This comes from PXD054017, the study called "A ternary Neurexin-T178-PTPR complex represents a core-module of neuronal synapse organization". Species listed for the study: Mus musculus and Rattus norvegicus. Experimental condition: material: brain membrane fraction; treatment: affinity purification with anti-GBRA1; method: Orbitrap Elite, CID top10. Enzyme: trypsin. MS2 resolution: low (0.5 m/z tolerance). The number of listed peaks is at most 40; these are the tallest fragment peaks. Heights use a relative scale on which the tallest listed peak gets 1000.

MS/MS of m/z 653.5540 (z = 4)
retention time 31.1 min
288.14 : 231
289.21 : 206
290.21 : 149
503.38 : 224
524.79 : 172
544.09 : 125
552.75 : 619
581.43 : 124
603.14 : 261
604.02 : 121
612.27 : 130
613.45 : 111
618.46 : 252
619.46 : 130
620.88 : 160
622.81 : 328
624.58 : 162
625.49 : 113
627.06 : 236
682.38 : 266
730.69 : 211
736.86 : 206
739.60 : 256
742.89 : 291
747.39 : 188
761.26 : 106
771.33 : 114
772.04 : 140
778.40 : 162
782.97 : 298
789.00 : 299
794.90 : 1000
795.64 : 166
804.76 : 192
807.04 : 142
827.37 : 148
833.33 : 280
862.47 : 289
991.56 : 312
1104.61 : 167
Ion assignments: y4 at 503.38, y5 at 618.46, y6 at 747.39, y7 at 862.47, y8 at 991.56, y9 at 1104.61, y9²⁺ at 552.75, b6-H2O at 682.38, y5 iso1 at 619.46
Proposed sequence: [Carbamidomethyl]-NDGVKESSESTNTTIEDEDTKVR
Estimated confidence: very weak
Other contenders: ND[Carbamidomethyl]GVKESSESTNTTIEDEDTKVR, very weak; NDGVK[Carbamidomethyl]ESSESTNTTIEDEDTKVR, very weak; NDGVKESSE[Carbamidomethyl]STNTTIEDEDTKVR, very weak
These differ only in where the modification sits.